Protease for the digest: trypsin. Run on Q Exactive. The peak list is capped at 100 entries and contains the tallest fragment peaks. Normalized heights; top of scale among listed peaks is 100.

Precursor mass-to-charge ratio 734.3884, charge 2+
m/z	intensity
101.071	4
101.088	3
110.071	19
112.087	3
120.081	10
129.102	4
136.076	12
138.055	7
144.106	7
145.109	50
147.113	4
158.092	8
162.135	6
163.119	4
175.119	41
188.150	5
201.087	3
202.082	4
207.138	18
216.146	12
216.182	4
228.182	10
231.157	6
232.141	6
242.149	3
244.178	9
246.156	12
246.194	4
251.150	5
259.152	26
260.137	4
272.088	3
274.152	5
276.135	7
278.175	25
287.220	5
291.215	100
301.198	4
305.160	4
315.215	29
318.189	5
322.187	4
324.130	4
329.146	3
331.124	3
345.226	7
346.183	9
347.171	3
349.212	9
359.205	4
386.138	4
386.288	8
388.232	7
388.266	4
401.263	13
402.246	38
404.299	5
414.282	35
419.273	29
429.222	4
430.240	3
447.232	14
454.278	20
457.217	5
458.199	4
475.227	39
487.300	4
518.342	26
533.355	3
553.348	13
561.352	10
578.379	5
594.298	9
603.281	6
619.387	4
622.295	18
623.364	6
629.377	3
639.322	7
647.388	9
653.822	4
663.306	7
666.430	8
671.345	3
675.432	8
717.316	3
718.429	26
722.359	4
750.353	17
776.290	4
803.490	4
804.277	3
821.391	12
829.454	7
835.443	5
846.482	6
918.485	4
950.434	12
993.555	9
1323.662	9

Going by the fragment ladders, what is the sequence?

Converting the precursor at m/z 734.3884 (2+) to neutral mass gives 1466.762 Da.

y series | from C-terminus | start H2O + H+ (19.018):
y1 291.215: +272.197 = K(+144.10)
y2 419.273: +128.058 = Q
y3 518.342: +99.069 = V
y4 647.388: +129.046 = E
y6 846.482: +199.094 = perhaps A + Q (order unknown)
y7 993.555: +147.073 = F
Delta mass, final y ion to intact peptide (MH+): 474.21 = a stretch that the mass alone does not identify

b fragments, read from the N-terminus, starting with one proton (1.007):
b1 259.152: +258.145 = N with the terminal +144.10
b2 346.183: +87.031 = S
b3 475.227: +129.044 = E
b4 622.295: +147.068 = F
b5 750.353: +128.058 = Q
b6 821.391: +71.038 = A
b7 950.434: +129.043 = E
Delta (MH+ - H2O - last b): 499.32 = a stretch that the mass alone does not identify

Answer: the peptide is [+144.1021]-NSEFQAEVQK[+144.1021], with calculated mass 1466.761 Da.

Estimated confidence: near certain
What each peak is:
291.215,y1
145.109,intact tag
475.227,b3
402.246,y2-NH3
419.273,y2
518.342,y3
259.152,b1
622.295,b4
750.353,b5
447.232,a3
401.263,y2-H2O
950.434,b7
821.391,b6
120.081,Imm-F
647.388,y4
594.298,a4
346.183,b2
993.555,y7
276.135,int FQ
829.454,y6-NH3
231.157,a1
846.482,y6
318.189,a2
457.217,b3-H2O
101.071,Imm-Q
458.199,b3-NH3
722.359,a5
629.377,y4-H2O
347.171,int FQA
201.087,int AE
329.146,int QAE